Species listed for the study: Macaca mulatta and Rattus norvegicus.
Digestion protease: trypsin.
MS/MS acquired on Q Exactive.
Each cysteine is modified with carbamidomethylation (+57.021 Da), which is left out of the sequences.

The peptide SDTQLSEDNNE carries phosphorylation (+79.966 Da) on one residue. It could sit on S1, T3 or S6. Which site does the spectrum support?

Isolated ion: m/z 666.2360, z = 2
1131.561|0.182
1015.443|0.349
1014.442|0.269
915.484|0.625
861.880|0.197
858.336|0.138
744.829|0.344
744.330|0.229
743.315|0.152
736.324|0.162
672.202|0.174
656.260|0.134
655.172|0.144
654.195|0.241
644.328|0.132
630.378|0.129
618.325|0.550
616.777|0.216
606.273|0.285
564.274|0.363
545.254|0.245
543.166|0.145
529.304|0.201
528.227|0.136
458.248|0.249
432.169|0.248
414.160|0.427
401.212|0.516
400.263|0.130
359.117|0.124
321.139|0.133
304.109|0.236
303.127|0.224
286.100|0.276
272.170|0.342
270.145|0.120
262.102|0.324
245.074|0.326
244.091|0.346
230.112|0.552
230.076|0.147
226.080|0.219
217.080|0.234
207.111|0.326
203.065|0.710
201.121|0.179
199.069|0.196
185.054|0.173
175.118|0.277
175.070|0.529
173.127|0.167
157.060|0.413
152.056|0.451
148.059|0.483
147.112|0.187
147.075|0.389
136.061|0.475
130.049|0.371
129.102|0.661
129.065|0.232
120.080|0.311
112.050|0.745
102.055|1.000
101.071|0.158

Modification site S6, peptide SDTQLS[+79.9663]EDNNE. The modification must be on S6, not on T3, to fit b(3) at 304.109, b(4) at 432.169 and b(5) at 545.254. The site that agrees with b(2) at 203.065, b(4) at 432.169 and b(5) at 545.254 is S6 and not S1.

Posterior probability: 99%
Explained peaks:
mz,ion
148.059,y(1)
262.102,y(2)
203.065,b(2)
304.109,b(3)
432.169,b(4)
545.254,b(5)
130.049,y(1)-H2O
244.091,y(2)-H2O
245.074,y(2)-NH3
359.117,y(3)-NH3
185.054,b(2)-H2O
286.100,b(3)-H2O
414.160,b(4)-H2O
528.227,b(5)-NH3
743.315,b(7)-H3PO4
858.336,b(8)-H3PO4
175.070,a(2)
101.071,imm(Q)
102.055,imm(E)